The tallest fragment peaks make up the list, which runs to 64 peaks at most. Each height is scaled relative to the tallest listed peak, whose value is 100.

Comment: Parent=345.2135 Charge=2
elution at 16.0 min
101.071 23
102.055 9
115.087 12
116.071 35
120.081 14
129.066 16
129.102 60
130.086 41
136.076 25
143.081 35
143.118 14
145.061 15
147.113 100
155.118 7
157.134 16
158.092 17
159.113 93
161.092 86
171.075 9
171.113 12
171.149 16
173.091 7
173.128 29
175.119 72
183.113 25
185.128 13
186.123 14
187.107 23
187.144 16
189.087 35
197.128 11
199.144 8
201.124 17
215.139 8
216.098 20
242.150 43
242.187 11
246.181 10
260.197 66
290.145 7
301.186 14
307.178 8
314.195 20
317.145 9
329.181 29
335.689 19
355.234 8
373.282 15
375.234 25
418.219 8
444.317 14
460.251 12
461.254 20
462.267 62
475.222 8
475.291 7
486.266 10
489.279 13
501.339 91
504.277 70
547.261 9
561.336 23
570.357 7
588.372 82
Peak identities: y1 at 147.11, y5 at 501.34, a2 at 161.09, y6 at 588.37, y2 at 260.20, y1-H2O at 129.10, internal GAI at 242.15, y1-NH3 at 130.09, b2 at 189.09, internal SGAI at 329.18, internal SGA at 216.10, y3 at 373.28, y4 at 444.32, y2-H2O at 242.19, b4 at 317.15, b2-H2O at 171.08, internal GAIL at 355.23, y6-H2O at 570.36
Rank 1: TSGAILK
Confidence in the match: 0.99
Elemental formula: C30H56N8O10 | Monoisotopic mass: 688.4119 Da | Error: +0.7 ppm | Observed mass: 688.412 Da | Order taken from the database: none

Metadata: Organism of origin: Marchantia polymorpha. Digestion enzyme: trypsin. Fragmentation by HCD; spectra measured on Q Exactive Plus.